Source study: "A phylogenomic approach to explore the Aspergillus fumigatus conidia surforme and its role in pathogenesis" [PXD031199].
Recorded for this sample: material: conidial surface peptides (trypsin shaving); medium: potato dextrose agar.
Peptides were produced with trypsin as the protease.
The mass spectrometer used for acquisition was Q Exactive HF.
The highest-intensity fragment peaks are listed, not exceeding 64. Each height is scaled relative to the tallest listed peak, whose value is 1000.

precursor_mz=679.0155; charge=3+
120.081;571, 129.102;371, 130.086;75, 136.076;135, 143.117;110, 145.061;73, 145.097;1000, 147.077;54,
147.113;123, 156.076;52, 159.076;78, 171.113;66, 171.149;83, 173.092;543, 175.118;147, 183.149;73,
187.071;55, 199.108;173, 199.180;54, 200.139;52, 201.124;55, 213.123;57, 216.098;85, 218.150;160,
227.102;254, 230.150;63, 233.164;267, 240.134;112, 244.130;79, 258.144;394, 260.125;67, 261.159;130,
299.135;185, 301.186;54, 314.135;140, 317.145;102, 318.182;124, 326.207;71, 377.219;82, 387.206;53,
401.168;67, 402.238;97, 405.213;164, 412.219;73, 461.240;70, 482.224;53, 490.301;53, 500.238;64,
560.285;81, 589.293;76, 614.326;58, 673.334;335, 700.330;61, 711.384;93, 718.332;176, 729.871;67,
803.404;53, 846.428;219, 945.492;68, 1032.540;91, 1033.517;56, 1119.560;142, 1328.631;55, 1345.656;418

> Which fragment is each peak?
147.113 [y1], 218.150 [y2], 461.240 [y4], 589.293 [y5], 718.332 [y6], 846.428 [y7], 945.492 [y8], 1032.540 [y9], 1119.560 [y10], 560.285 [y10 2+], 1345.656 [y12], 673.334 [y12 2+], 729.871 [y13 2+], 803.404 [y14 2+], 173.092 [b2], 260.125 [b3], 317.145 [b4], 129.102 [y1-H2O], 130.086 [y1-NH3], 200.139 [y2-H2O], 201.124 [y2-NH3], 700.330 [y6-H2O], 1328.631 [y12-NH3], 299.135 [b4-H2O], 412.219 [b5-H2O], 145.097 [a2], 143.117 [int(GI-CO)], 145.061 [int(SG)], 159.076 [int(AS)], 171.113 [int(GI)], 199.108 [int(PE-CO)], 216.098 [int(ASG)], 227.102 [int(PE)], 230.150 [int(KE-CO)], 233.164 [int(IF-CO)], 240.134 [int(KE-H2O)], 258.144 [int(KE)], 261.159 [int(IF)], 314.135 [int(PES)], 318.182 [int(GIF)], 401.168 [int(PESS)], 405.213 [int(SGIF)], 500.238 [int(PESSV)], 120.081 [F immonium]

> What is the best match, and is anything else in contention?
1) TASGIFLPESSVKEQNEAK (confidence 0.99)

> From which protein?
Uncharacterized protein (An11g00550, A0AAJ8BWY6, Aspergillus niger), residues 28 to 46; number of other genes with the same peptide: 6.